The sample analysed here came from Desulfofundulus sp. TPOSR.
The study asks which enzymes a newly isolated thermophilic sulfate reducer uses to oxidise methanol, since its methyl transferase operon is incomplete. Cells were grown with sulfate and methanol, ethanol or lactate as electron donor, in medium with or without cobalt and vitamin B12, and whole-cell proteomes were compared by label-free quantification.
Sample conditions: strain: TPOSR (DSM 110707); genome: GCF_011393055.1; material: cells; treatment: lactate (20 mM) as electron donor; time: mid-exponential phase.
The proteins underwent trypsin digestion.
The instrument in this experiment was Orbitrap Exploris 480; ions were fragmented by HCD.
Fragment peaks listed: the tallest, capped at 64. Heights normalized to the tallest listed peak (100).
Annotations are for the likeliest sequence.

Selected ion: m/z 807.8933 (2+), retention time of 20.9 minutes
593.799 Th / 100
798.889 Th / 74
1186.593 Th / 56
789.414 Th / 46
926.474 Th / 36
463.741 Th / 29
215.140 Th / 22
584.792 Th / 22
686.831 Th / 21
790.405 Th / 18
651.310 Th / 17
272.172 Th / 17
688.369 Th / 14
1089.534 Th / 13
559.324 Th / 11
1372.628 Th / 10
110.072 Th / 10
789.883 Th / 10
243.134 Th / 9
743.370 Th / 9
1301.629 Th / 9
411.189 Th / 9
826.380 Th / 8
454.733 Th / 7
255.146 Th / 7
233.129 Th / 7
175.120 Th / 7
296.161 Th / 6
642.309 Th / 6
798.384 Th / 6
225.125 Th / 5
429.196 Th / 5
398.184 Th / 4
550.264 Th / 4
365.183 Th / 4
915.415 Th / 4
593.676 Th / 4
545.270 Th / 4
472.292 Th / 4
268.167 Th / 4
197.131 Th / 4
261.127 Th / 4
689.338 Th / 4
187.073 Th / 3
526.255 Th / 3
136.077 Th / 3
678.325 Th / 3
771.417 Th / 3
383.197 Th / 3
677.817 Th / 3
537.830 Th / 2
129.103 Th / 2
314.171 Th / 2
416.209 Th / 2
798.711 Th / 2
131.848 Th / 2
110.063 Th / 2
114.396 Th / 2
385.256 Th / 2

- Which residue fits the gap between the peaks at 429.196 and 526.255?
  The spacing of 97.059 matches proline (P), whose residue mass is 97.053.

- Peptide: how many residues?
  A total of 14 residues.

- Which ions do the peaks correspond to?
    175.120 y1
  272.172 y2
  385.256 y3
  472.292 y4
  559.324 y5
  688.369 y6
  789.414 y7
  926.474 y8
  463.741 y8++
  1089.534 y9
  545.270 y9++
  1186.593 y10
  593.799 y10++
  1301.629 y11
  651.310 y11++
  1372.628 y12
  686.831 y12++
  743.370 y13++
  243.134 b2
  314.171 b3
  429.196 b4
  526.255 b5
  826.380 b7
  255.146 y2-NH3
  454.733 y8-H2O++
  584.792 y10-H2O++
  642.309 y11-H2O++
  677.817 y12-H2O++
  678.325 y12-NH3++
  225.125 b2-H2O
  296.161 b3-H2O
  411.189 b4-H2O
  215.140 a2
  798.384 a7
  798.889 precursor-H2O++
  187.073 int. AD
  398.184 int. PYH
  110.072 imm H
  136.077 imm Y

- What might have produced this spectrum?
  {"ELADPYHTESSIPR": "near certain"}

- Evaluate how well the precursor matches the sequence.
  Taking 807.8916 as the calculated m/z, the error equals +2.2 ppm.

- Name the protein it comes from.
  Cobyric acid synthase (cobQ, A0A1M6B9Z4, Desulfofundulus thermosubterraneus), residues 345 to 358.